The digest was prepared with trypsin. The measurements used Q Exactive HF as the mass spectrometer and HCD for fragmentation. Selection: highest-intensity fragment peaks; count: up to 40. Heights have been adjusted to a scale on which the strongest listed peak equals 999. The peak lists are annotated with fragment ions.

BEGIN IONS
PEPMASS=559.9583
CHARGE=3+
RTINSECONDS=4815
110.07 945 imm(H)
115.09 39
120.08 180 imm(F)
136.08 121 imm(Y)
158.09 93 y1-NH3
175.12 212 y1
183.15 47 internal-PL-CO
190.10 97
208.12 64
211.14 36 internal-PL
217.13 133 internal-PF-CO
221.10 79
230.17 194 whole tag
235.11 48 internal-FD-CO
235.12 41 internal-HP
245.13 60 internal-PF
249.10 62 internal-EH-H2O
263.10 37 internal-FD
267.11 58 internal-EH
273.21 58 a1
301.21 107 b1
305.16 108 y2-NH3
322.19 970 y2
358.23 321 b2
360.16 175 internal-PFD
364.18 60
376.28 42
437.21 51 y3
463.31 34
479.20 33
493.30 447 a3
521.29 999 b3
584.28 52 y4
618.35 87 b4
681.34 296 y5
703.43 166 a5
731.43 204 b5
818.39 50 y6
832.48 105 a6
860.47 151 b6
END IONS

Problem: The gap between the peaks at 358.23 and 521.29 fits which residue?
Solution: The difference is 163.06, which corresponds to tyrosine (Y), residue mass 163.06.

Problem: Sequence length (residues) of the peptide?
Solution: The peptide has 12 residues.

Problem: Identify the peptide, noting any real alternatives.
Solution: [TMT6plex]-AGYPLEHPFDFR (almost certain)

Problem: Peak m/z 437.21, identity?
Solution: The m/z 437.21 peak is y3, meaning the last 3 residues (DFR), charge 1+.